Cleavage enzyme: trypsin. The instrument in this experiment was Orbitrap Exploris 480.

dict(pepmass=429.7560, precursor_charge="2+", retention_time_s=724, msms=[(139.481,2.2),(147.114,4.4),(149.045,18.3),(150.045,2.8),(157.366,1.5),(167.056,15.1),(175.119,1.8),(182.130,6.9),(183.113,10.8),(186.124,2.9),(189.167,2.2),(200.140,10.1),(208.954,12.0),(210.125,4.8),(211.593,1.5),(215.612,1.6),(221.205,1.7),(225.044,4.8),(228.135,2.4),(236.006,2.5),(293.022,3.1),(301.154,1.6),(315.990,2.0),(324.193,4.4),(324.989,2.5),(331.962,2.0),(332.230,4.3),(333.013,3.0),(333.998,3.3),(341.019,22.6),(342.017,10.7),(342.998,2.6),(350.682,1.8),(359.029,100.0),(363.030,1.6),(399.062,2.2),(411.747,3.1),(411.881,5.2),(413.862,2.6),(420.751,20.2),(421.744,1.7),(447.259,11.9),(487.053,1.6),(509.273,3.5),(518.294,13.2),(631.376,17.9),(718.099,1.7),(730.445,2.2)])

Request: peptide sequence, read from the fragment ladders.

The uncharged mass of the precursor at m/z 429.7560 (2+) is 857.497 Da.

y series | from C-terminus | start H2O + H+ (19.018):
y1 147.114: +128.096 = K
y3 332.230: +185.116 = tentatively G + K, order unknown
y4 447.259: +115.029 = maybe D
y5 518.294: +71.035 = A
y6 631.376: +113.082 = L/I
y7 730.445: +99.069 = V
The gap from the last y ion to the whole peptide (MH+) is 128.06, which corresponds to Q

From these steps alone: QVLA{115.029}{185.116}K. L is written for L/I.

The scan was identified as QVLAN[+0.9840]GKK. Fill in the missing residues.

The gap of 115.029 is N[+0.9840], calculated 115.027.
The gap of 185.116 is GK, calculated 185.116.
The whole peptide comes to 857.497 Da, against 857.497 measured.

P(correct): 0.99
Identified fragments: 147.114 y1; 200.140 a2; 210.125 b2-H2O; 228.135 b2; 301.154 int(N[+0.9840]GK); 324.193 b3-NH3; 332.230 y3; 420.751 parent-H2O^2; 447.259 y4; 509.273 b5-H2O; 518.294 y5; 631.376 y6; 730.445 y7